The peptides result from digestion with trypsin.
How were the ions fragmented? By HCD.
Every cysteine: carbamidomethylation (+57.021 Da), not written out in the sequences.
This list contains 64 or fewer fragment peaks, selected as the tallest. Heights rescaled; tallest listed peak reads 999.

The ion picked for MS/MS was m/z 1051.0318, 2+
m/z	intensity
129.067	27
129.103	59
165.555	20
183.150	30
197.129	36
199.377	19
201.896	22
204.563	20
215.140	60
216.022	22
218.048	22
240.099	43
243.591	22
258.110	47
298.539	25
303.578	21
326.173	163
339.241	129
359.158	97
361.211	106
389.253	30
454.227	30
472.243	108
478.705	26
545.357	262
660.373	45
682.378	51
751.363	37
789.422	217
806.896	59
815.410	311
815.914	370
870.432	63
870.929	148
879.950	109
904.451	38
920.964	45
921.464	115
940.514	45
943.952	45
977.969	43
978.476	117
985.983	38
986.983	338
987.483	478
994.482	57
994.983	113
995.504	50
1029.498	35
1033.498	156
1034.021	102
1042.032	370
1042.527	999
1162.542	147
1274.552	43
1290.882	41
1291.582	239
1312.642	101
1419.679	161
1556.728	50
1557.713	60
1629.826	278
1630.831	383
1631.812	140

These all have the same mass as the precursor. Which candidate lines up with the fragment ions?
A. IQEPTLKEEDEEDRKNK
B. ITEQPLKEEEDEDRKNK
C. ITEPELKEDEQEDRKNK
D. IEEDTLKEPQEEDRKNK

The answer is B. Looking at matched b and y ions, we get 13 for A, 19 for B, 11 for C and 8 for D.

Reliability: near certain
Fragment ions:
389.253	y3
545.357	y4
660.373	y5
789.422	y6
904.451	y7
1033.498	y8
1162.542	y9
1291.582	y10
1419.679	y11
1629.826	y13
815.410	y13^2+
943.952	y15^2+
994.482	y16^2+
215.140	b2
472.243	b4
682.378	b6
1312.642	b11
920.964	b15^2+
977.969	b16^2+
129.103	y1-H2O
1274.552	y10-NH3
806.896	y13-NH3^2+
870.432	y14-H2O^2+
870.929	y14-NH3^2+
985.983	y16-NH3^2+
197.129	b2-H2O
326.173	b3-H2O
454.227	b4-H2O
1042.032	parent-H2O^2+
1042.527	parent-NH3^2+
240.099	int. EQ-H2O
258.110	int. EQ
339.241	int. PLK
359.158	int. TEQ
815.914	y13^2+ iso1
994.983	y16^2+ iso1
1630.831	y13 iso1